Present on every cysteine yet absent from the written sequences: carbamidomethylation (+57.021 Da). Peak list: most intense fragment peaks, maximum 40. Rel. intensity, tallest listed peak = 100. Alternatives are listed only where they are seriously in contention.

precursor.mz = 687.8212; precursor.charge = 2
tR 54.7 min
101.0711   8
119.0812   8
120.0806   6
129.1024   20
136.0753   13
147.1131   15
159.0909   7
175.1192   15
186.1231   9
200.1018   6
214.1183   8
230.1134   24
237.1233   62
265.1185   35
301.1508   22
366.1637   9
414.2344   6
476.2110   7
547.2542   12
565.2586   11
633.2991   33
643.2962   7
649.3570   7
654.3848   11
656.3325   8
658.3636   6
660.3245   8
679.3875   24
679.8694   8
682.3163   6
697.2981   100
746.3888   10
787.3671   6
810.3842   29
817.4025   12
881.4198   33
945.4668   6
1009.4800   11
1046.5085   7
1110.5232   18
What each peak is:
175.1192,y1 +R
697.2981,y5
810.3842,y6 +L
881.4198,y7 +A
1009.4800,y8 +Q
1110.5232,y9 +T
265.1185,b2 +TY
366.1637,b3 +T
565.2586,b5 +QA
633.2991,y5-CH4SO
746.3888,y6-CH4SO
476.2110,b4-H2O
547.2542,b5-H2O
237.1233,a2
200.1018,internal QA
230.1134,internal TQ
301.1508,internal TQA
414.2344,internal TQAL
101.0711,Q immonium
136.0753,Y immonium
Hits:
* TYTQALPYM(ox)DR [very strong]
Calculated monoisotopic mass: 1373.6286 Da | Error: -0.5 ppm | Share of listed intensity explained: 71% | Backbone bonds with an ion: 6 of 10 | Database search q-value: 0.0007 | Neutral mass: 1373.628 Da | Order taken from the database: T1-Y2, P7-D10

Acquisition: Species listed for the study: Caenorhabditis briggsae and Pristionchus pacificus. Recorded for this sample: material: whole animals (gravid adults); genotype: wild type; treatment: IgG control (rabbit IgG); time: adult; extract: immunoprecipitation. Cleaved with trypsin. MS/MS on Q Exactive Plus, fragmentation by HCD.